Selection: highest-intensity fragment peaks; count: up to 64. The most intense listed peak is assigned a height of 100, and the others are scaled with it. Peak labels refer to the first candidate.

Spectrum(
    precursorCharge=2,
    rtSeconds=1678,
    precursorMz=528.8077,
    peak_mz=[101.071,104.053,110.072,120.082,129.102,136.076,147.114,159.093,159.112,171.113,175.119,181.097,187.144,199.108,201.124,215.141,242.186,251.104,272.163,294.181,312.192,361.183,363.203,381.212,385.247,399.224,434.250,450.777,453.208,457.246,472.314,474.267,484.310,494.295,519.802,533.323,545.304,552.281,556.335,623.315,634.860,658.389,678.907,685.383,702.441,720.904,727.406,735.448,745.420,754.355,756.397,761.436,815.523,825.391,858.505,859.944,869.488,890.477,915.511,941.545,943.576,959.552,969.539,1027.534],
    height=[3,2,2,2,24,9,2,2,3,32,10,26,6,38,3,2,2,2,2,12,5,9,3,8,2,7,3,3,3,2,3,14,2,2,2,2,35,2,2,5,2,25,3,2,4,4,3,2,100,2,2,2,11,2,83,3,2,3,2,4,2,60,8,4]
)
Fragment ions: 171.113 a2; 175.119 y1; 181.097 b2-H2O; 187.144 internal-TI-CO; 199.108 b2; 201.124 internal-IS; 215.141 internal-TI; 272.163 internal-SLA; 294.181 b3-H2O; 312.192 b3; 361.183 y3; 381.212 b4-H2O; 385.247 internal-ISLA; 399.224 b4; 474.267 y4; 494.295 b5-H2O; 519.802 precursor-H2O²⁺; 545.304 y5; 658.389 y6; 727.406 y7-H2O; 745.420 y7; 858.505 y8; 941.545 y9-H2O; 959.552 y9
Peptide call: PTISLALGER (confident, 99%)
Theoretical neutral mass: 1055.5975 Da
Explained intensity: 77%
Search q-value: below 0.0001
Protein match: 3-dehydroquinate synthase (aroB, B2URF8)
Protein positions: 2-11
Probable second peptide in the scan: SKWYATGQDYATKLHEDLVMRK/5 at m/z 528.87, with 147.114 y1; 533.323 y4; 761.436 y6; 890.477 y7; 1027.534 y8

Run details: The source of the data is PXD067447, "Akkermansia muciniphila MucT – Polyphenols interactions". Sample from Akkermansia muciniphila ATCC BAA-835. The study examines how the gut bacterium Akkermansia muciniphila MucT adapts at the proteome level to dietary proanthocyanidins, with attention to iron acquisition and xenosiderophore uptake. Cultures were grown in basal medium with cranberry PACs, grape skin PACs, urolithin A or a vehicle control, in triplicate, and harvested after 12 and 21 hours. Recorded for this sample: strain: MucT (ATCC BAA-835); material: cells; medium: basal medium; treatment: vehicle control; time: 12 h. The digesting enzyme was trypsin. The mass spectrometer used was Orbitrap Exploris 480, with HCD as the fragmentation method.